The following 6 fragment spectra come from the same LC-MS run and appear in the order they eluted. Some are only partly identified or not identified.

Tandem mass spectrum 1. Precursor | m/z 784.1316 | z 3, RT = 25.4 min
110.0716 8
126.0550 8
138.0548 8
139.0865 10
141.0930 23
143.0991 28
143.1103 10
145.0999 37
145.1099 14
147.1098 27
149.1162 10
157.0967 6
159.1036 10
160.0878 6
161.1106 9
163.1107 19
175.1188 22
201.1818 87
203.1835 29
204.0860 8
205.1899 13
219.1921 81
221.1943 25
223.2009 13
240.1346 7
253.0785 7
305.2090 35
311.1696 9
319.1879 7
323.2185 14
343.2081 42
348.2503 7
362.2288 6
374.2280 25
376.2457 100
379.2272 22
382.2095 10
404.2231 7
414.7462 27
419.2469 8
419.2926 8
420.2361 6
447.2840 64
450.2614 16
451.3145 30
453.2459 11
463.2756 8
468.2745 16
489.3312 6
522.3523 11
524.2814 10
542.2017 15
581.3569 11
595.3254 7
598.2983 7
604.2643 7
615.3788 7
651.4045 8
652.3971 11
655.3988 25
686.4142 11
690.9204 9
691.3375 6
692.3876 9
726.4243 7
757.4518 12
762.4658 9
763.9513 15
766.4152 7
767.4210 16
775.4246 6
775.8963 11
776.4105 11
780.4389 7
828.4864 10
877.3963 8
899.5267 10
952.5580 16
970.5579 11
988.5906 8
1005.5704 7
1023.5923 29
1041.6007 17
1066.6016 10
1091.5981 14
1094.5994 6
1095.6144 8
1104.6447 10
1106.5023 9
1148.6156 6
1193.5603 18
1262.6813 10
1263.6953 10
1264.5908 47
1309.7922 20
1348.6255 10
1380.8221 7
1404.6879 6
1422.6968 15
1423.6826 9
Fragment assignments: 451.3145 (y1 +K(+304.21)), 522.3523 (y2 +A), 651.4045 (y3 +E), 780.4389 (y4 +E), 1309.7922 (y6 +PK(+304.21)), 655.3988 (y6^2), 1380.8221 (y7 +A), 690.9204 (y7^2), 726.4243 (y8^2 +A), 952.5580 (y14^2), 376.2457 (b1 +(+304.21)-A), 447.2840 (b2 +A), 615.3788 (b4 +PA), 686.4142 (b5 +A), 757.4518 (b6 +A), 828.4864 (b7 +A), 899.5267 (b8 +A), 970.5579 (b9 +A), 1041.6007 (b10 +A), 382.2095 (y4-NH3^2), 1023.5923 (b10-H2O), 348.2503 (a1), 419.2926 (a2), 240.1346 (int APA), 311.1696 (int APAA), 453.2459 (int PAAAAA)
Peptide call: (+304.21)-AAPAAAAAAAPK(+304.21)EEAK(+304.21)
Probability: 99%
PTMs: an iTRAQ 8-plex tag on the N-terminus, an iTRAQ 8-plex tag on K12 and an iTRAQ 8-plex tag on K16 | Elemental formula: C83[13C]21H176N27[15N]3O30 | Theoretical neutral mass: 2349.3784 Da | Precursor mass error: -2.3 ppm | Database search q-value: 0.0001 | Peptide ends: one end was not made by the enzyme

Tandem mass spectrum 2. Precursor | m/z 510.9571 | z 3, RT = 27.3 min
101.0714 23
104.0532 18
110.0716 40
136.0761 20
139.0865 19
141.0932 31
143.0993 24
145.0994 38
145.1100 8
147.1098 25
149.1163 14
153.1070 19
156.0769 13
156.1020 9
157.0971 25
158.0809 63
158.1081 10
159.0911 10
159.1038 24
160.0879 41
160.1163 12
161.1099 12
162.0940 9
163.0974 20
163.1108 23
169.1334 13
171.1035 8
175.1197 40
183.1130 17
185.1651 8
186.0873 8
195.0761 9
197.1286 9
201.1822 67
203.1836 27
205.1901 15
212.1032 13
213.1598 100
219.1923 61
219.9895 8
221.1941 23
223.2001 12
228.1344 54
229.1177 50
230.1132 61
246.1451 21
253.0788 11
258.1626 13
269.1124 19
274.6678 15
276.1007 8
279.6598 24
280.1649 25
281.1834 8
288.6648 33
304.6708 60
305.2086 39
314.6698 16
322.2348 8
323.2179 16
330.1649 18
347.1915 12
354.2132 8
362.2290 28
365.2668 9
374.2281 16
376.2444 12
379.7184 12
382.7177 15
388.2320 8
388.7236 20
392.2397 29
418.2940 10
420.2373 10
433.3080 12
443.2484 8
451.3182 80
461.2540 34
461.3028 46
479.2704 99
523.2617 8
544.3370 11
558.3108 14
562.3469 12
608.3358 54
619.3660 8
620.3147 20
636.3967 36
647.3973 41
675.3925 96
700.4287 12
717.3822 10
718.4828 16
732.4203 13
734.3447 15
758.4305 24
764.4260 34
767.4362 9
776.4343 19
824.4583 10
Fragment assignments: 451.3182 (y1 +K(+304.21)), 636.3967 (y3 +GQ), 767.4362 (y4 +M), 824.4583 (y5 +G), 362.2290 (b1 +(+304.21)-G), 461.3028 (b2 +V), 608.3358 (b3 +M(+15.99)), 764.4260 (b5 +VG), 562.3469 (y2-NH3), 619.3660 (y3-NH3), 544.3370 (b3-CH4SO), 700.4287 (b5-CH4SO), 433.3080 (a2), 101.0714 (imm(Q)), 104.0532 (imm(M))
Peptide call: (+304.21)-GVM(+15.99)VGMGQK(+304.21)
Probability: 90%
PTMs: an iTRAQ 8-plex tag on the N-terminus, oxidation on M3 and an iTRAQ 8-plex tag on K9 | Elemental formula: C51[13C]14H115N17[15N]2O18S2 | Theoretical neutral mass: 1529.8519 Da | Precursor mass error: -1.6 ppm | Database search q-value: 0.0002 | Peptide ends: one end was not made by the enzyme

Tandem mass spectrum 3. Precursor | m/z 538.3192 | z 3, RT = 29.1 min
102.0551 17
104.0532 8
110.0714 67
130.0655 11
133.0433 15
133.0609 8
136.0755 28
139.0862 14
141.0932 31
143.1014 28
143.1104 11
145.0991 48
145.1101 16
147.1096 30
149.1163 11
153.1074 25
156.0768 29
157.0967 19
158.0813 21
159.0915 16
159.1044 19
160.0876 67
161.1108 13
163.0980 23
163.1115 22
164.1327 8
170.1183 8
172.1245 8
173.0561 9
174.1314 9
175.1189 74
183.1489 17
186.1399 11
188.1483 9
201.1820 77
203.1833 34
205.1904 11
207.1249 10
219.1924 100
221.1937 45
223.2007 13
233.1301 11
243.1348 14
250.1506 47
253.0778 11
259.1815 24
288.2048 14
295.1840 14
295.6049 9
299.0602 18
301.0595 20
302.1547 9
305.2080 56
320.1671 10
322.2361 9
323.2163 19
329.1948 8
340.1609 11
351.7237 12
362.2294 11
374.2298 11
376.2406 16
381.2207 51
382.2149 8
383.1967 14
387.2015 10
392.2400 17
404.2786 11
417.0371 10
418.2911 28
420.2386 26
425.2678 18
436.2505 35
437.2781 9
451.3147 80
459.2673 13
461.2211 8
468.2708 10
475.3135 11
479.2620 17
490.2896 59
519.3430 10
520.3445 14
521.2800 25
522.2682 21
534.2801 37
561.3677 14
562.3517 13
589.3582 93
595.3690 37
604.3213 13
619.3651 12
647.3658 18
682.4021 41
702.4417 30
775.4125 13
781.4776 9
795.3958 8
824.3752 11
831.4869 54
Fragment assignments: 451.3147 (y1 +K(+304.21)), 595.3690 (y3 +GS), 682.4021 (y4 +S), 781.4776 (y5 +V), 362.2294 (b1 +(+304.21)-G), 490.2896 (b2 +Q), 589.3582 (b3 +V), 702.4417 (b4 +L), 831.4869 (b5 +E), 520.3445 (y2-H2O), 561.3677 (a3), 102.0551 (imm(E))
Peptide call: (+304.21)-GQVLEVSGSK(+304.21) selected as M+1
Probability: 99%
PTMs: an iTRAQ 8-plex tag on the N-terminus and an iTRAQ 8-plex tag on K10 | Elemental formula: C56[13C]14H122N18[15N]2O22 | Theoretical neutral mass: 1610.9453 Da | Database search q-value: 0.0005

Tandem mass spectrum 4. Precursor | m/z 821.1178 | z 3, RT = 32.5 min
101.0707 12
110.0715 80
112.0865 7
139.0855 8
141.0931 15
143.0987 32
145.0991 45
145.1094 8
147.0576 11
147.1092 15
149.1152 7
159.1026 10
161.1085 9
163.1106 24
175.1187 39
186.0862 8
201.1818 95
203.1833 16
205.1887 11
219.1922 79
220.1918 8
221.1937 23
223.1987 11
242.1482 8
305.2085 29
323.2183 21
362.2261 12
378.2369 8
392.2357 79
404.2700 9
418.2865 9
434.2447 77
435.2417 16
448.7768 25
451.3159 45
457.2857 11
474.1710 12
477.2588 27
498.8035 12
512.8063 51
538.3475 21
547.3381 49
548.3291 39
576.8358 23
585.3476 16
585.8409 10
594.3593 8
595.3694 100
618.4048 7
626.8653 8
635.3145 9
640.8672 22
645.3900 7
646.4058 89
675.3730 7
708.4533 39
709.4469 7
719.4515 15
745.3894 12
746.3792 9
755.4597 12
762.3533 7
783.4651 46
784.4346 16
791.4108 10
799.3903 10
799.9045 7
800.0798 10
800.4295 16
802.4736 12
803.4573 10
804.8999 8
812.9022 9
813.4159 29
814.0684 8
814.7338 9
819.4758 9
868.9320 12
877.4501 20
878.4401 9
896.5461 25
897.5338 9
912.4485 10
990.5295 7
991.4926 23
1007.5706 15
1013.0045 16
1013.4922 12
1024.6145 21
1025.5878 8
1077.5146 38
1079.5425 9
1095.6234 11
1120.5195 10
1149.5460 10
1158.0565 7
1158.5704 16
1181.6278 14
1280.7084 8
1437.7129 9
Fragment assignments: 451.3159 (y1 +K(+304.21)), 538.3475 (y2 +S), 595.3694 (y3 +G), 708.4533 (y4 +I), 1007.5706 (y7 +GNQ), 1181.6278 (y8 +C(+71.04)), 547.3381 (b2 +(+304.21)-EI), 646.4058 (b3 +V), 783.4651 (b4 +H), 392.2357 (b4^2), 896.5461 (b5 +L), 448.7768 (b5^2), 1024.6145 (b6 +Q), 512.8063 (b6^2), 548.3291 (b7^2 +A), 576.8358 (b8^2 +G), 1280.7084 (b9 +Q), 640.8672 (b9^2), 813.4159 (b12^2 +C(+71.04)GN), 877.4501 (b13^2 +Q), 819.4758 (y5-NH3), 804.8999 (b12-NH3^2), 868.9320 (b13-NH3^2), 618.4048 (a3), 186.0862 (int GQ), 242.1482 (int LQ), 101.0707 (imm(Q)), 110.0715 (imm(H))
Peptide call: (+304.21)-EIVHLQAGQC(+71.04)GNQIGSK(+304.21)
Probability: 75%

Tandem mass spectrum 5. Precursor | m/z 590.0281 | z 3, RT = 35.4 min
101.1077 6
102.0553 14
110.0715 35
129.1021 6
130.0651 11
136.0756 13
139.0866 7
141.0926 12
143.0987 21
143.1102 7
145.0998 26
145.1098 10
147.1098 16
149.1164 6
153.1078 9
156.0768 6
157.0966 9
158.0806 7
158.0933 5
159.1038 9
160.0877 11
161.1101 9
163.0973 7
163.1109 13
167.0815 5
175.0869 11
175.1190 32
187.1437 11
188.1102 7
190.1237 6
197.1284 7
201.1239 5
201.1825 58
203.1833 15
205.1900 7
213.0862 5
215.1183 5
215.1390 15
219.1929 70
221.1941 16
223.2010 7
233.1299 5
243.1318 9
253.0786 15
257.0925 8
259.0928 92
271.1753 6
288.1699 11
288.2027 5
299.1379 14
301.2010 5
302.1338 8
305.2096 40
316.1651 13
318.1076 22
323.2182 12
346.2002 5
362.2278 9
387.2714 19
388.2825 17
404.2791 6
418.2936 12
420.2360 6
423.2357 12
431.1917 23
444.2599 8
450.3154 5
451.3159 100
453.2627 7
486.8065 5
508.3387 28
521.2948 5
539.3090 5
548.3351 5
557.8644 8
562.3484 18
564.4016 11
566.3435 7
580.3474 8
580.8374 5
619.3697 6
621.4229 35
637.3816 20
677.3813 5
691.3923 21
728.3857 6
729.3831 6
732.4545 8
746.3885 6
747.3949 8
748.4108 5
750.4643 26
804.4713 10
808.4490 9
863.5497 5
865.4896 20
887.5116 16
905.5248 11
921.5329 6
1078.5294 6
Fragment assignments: 451.3159 (y1 +K(+304.21)), 564.4016 (y2 +I), 621.4229 (y3 +G), 750.4643 (y4 +E), 863.5497 (y5 +L), 562.3484 (b2 +K(+304.21)E), 691.3923 (b3 +E), 346.2002 (b3^2), 804.4713 (b4 +L), 905.5248 (b5 +T), 453.2627 (b5^2), 732.4545 (y4-H2O), 887.5116 (b5-H2O), 444.2599 (b5-H2O^2), 102.0553 (imm(E)), 305.2096 (whole tag)
Peptide call: K(+304.21)EELTLEGIK(+304.21)
Probability: 95%
PTMs: an iTRAQ 8-plex tag on K1 and an iTRAQ 8-plex tag on K10 | Elemental formula: C65[13C]14H138N18[15N]2O24 | Theoretical neutral mass: 1767.0603 Da | Precursor mass error: +1.2 ppm | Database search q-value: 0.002

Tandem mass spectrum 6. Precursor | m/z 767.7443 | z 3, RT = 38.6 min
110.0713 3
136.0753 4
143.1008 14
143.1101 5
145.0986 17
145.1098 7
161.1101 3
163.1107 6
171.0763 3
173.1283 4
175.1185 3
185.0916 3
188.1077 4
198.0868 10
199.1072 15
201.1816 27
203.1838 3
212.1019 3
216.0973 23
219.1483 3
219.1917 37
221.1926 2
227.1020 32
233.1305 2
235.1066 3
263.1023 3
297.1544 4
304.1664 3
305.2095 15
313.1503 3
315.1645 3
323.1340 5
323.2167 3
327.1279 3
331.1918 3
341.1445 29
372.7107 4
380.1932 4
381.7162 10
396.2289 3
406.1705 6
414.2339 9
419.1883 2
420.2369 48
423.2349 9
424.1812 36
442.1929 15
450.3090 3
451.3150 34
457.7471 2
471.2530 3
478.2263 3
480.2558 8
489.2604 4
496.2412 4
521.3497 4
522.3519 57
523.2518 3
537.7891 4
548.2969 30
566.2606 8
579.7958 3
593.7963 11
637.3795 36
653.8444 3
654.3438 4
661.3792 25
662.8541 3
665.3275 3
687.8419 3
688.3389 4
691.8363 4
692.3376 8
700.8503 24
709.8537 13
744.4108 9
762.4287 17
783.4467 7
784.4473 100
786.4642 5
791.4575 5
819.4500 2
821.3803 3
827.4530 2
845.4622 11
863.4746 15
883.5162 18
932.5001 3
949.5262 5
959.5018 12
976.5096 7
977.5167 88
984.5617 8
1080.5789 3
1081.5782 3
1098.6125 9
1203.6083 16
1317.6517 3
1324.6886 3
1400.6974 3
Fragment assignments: 451.3150 (y1 +K(+304.21)), 522.3519 (y2 +A), 637.3795 (y3 +D), 784.4473 (y4 +F), 883.5162 (y5 +V), 984.5617 (y6 +T), 1098.6125 (y7 +N), 1324.6886 (y9 +PE), 662.8541 (y9^2), 420.2369 (b1 +(+304.21)-N(+0.98)), 548.2969 (b2 +Q), 661.3792 (b3 +L), 762.4287 (b4 +T), 863.4746 (b5 +T), 977.5167 (b6 +N), 1203.6083 (b8 +PE), 1317.6517 (b9 +N), 1081.5782 (y7-NH3), 653.8444 (y9-H2O^2), 654.3438 (y9-NH3^2), 744.4108 (b4-H2O), 845.4622 (b5-H2O), 959.5018 (b6-H2O), 1400.6974 (b10-H2O), 949.5262 (a6), 198.0868 (int TN-H2O), 199.1072 (int PE-CO), 212.1019 (int NP), 216.0973 (int TN), 227.1020 (int PE), 235.1066 (int FD-CO), 263.1023 (int FD), 297.1544 (int NTV-H2O), 313.1503 (int TNP), 315.1645 (int NTV), 323.1340 (int NPE-H2O), 341.1445 (int NPE), 442.1929 (int TNPE), 305.2095 (whole tag)
Peptide call: (+304.21)-N(+0.98)QLTTNPENTVFDAK(+304.21)
Probability: 99%
PTMs: an iTRAQ 8-plex tag on the N-terminus, deamidation on N1 and an iTRAQ 8-plex tag on K15 | Elemental formula: C86[13C]14H161N25[15N]2O34 | Theoretical neutral mass: 2300.2110 Da | Precursor mass error: +0.0 ppm | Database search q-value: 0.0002

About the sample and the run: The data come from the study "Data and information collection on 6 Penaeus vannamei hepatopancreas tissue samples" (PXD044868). Sample from Penaeus vannamei. Experimental condition: material: hepatopancreas; treatment: white spot syndrome virus infection; time: 12 h post infection. Proteins were digested with trypsin. Instrument: Q Exactive HF.